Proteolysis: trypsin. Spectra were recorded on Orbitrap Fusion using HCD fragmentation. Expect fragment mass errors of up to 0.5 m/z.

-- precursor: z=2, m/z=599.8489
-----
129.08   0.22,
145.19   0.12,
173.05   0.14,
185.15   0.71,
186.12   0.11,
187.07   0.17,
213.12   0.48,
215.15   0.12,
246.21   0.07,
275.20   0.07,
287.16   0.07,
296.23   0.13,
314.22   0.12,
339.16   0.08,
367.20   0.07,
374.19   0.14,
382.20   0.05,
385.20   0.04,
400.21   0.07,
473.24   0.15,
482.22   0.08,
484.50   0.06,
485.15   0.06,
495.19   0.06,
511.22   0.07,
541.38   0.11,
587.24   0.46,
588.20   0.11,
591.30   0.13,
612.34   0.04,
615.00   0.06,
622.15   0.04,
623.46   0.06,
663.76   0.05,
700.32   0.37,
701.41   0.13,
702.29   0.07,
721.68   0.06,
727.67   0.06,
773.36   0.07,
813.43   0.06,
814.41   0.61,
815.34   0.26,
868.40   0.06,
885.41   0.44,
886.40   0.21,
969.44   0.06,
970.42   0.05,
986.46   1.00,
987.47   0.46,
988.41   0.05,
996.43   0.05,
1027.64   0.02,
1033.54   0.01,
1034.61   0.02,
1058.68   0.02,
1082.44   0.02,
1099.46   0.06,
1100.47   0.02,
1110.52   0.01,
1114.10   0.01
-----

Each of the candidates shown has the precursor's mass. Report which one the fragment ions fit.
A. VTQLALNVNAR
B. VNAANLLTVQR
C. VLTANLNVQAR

C, i.e. VLTANLNVQAR.

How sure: 99%
Peaks accounted for: 185.15 -> a2; 213.12 -> b2; 246.21 -> y2; 296.23 -> b3-H2O; 314.22 -> b3; 367.20 -> b4-H2O; 374.19 -> y3; 385.20 -> b4; 473.24 -> y4; 482.22 -> b5-NH3; 541.38 -> y10-H2O++; 587.24 -> y5; 588.20 -> y5 M+1; 612.34 -> b6; 700.32 -> y6; 701.41 -> y6 M+1; 814.41 -> y7; 815.34 -> y7 M+1; 868.40 -> y8-NH3; 885.41 -> y8; 886.40 -> y8 M+1; 969.44 -> y9-NH3; 970.42 -> y9-NH3 M+1; 986.46 -> y9; 987.47 -> y9 M+1; 1099.46 -> y10; 1100.47 -> y10 M+1